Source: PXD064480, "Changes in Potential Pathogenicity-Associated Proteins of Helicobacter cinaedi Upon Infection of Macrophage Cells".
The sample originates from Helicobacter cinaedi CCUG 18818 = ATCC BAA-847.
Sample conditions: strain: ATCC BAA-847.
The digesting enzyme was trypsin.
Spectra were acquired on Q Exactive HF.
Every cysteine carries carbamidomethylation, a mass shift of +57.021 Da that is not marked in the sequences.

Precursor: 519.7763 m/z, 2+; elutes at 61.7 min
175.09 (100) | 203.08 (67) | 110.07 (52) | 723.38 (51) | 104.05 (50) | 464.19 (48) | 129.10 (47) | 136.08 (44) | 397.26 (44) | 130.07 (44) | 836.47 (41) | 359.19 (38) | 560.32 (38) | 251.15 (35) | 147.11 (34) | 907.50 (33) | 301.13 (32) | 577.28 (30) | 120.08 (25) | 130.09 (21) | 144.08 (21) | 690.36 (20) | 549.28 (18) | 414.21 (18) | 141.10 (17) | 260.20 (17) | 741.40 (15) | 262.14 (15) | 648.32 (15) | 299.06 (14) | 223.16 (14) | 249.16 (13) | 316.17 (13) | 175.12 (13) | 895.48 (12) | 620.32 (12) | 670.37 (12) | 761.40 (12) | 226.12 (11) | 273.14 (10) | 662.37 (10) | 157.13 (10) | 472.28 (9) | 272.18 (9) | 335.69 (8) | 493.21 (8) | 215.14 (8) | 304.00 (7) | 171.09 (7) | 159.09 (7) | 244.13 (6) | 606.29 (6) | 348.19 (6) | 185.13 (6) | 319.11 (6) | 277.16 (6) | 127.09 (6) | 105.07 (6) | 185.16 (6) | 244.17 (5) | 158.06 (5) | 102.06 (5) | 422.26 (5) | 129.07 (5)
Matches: {"MALYYHLK": "near certain"}
Calculated monoisotopic mass: 1037.5368 Da | Error: +1.2 ppm | Bonds covered: 7 of 7 | Protein's organism: Helicobacter cinaedi | Neutral mass: 1037.538 Da | Order not shown by the fragments: none
What each peak is:
175.09 (100) = a2 | 203.08 (67) = b2 | 110.07 (52) = immonium H | 723.38 (51) = y5 | 104.05 (50) = immonium M | 464.19 (48) = int. YYH | 129.10 (47) = y1-18 | 136.08 (44) = immonium Y | 397.26 (44) = y3 | 130.07 (44) = ? | 836.47 (41) = y6 | 359.19 (38) = ? | 560.32 (38) = y4 | 251.15 (35) = int. HL | 147.11 (34) = y1 | 907.50 (33) = y7 | 301.13 (32) = int. YH | 577.28 (30) = int. LYYH | 120.08 (25) = ? | 130.09 (21) = y1-17 | 144.08 (21) = ? | 690.36 (20) = ? | 549.28 (18) = ? | 414.21 (18) = int. YHL | 141.10 (17) = ? | 260.20 (17) = y2 | 741.40 (15) = ? | 262.14 (15) = ? | 648.32 (15) = ? | 299.06 (14) = ? | 223.16 (14) = int. HL-28 | 249.16 (13) = ? | 316.17 (13) = b3 | 175.12 (13) = ? | 895.48 (12) = ? | 620.32 (12) = ? | 670.37 (12) = ? | 761.40 (12) = ? | 226.12 (11) = ? | 273.14 (10) = int. YH-28 | 662.37 (10) = ? | 157.13 (10) = int. AL-28 | 472.28 (9) = ? | 272.18 (9) = ? | 335.69 (8) = ? | 493.21 (8) = ? | 215.14 (8) = ? | 304.00 (7) = ? | 171.09 (7) = ? | 159.09 (7) = ? | 244.13 (6) = ? | 606.29 (6) = ? | 348.19 (6) = int. ALY | 185.13 (6) = int. AL | 319.11 (6) = ? | 277.16 (6) = ? | 127.09 (6) = ? | 105.07 (6) = ? | 185.16 (6) = ? | 244.17 (5) = ? | 158.06 (5) = ? | 102.06 (5) = ? | 422.26 (5) = ? | 129.07 (5) = ?